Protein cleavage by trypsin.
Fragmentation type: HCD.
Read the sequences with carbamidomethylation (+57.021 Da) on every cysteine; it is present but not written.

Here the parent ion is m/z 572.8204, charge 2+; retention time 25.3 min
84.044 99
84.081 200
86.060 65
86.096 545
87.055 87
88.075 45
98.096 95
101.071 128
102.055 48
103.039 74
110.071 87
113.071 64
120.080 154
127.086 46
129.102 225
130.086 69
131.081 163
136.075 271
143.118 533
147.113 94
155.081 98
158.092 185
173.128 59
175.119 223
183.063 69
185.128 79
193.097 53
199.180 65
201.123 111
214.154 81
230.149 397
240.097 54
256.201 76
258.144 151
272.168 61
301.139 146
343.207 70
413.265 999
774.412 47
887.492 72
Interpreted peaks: nothing assigned
Candidate: unassigned